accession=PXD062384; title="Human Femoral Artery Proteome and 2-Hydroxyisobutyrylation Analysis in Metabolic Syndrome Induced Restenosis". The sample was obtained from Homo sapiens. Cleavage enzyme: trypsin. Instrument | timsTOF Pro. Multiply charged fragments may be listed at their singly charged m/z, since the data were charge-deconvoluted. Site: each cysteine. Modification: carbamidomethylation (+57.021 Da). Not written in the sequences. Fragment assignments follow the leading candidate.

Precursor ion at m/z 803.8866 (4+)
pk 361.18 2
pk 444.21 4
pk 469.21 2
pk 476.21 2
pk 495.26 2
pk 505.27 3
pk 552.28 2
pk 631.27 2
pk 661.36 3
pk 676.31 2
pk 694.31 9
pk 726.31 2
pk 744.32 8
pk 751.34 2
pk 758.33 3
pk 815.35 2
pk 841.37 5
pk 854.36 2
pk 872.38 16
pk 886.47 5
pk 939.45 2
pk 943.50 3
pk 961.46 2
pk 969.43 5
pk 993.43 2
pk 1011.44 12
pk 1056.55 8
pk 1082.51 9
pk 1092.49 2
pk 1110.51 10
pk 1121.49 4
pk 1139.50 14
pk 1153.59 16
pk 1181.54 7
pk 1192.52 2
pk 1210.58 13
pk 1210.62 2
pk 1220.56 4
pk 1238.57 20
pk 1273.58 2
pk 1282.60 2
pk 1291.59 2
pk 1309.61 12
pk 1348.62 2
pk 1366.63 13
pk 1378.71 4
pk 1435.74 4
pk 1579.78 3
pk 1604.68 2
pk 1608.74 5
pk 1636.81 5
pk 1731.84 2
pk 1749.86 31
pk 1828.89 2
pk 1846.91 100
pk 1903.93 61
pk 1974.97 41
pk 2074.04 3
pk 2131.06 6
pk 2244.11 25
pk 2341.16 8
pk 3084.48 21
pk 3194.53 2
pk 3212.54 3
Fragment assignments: none made
Peptide call: none found
Neutral mass: 3211.517 Da